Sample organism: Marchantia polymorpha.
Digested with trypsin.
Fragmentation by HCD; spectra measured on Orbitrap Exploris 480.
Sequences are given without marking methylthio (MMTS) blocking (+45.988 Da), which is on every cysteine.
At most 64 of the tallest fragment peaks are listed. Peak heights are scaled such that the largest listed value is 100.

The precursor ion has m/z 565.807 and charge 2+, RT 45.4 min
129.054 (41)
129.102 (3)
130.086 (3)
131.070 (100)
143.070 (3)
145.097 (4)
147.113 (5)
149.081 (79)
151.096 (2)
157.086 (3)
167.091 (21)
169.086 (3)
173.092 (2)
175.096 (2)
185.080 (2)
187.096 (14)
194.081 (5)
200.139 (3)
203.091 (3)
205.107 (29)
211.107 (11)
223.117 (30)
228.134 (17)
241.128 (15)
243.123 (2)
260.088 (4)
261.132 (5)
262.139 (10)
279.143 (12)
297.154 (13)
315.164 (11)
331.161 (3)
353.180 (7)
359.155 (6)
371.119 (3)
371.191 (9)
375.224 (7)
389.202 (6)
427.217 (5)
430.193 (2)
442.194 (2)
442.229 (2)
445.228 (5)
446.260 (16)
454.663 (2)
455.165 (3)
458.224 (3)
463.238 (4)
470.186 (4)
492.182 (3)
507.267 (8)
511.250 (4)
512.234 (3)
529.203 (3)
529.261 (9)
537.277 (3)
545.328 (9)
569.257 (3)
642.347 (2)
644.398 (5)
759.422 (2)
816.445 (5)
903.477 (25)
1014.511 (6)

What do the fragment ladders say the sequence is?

Neutral mass 1129.599 Da (precursor m/z 565.807, 2+).

y series, C-terminal residue first, counted from water plus a proton (19.018):
y1 147.113: +128.095 = K
y2 262.139: +115.026 = D
y3 375.224: +113.085 = L/I
y4 446.260: +71.036 = A
y5 545.328: +99.068 = V
y6 644.398: +99.070 = V
y7 759.422: +115.024 = D
y8 816.445: +57.023 = G
y9 903.477: +87.032 = S
From the last y ion to the intact peptide (MH+): 227.13 = maybe A + R, or L/I + N, or Q + V; order not shown

The b series is read from the N-terminus and starts from a proton (1.007):
b2 228.134: +227.127 = maybe A + R, or L/I + N, or Q + V; order not shown
b3 315.164: +87.030 = S

That gives (227.127 Da)SGDVVALDK; these steps do not settle the rest. L is written for L/I.

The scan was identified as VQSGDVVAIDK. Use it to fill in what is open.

227.127 = VQ (calculated 227.127)
The whole peptide comes to 1129.598 Da, against 1129.599 measured.

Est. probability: 0.99
Peak assignments: [(129.102, "y1-H2O"), (130.086, "y1-NH3"), (147.113, "y1"), (200.139, "a2"), (211.107, "b2-NH3"), (228.134, "b2"), (260.088, "internal SGD"), (262.139, "y2"), (297.154, "b3-H2O"), (315.164, "b3"), (359.155, "internal SGDV"), (371.191, "internal GDVV"), (375.224, "y3"), (446.260, "y4"), (470.186, "b5-NH3"), (507.267, "y10-H2O++"), (545.328, "y5"), (569.257, "b6-NH3"), (644.398, "y6"), (759.422, "y7"), (816.445, "y8"), (903.477, "y9"), (1014.511, "y10-NH3")]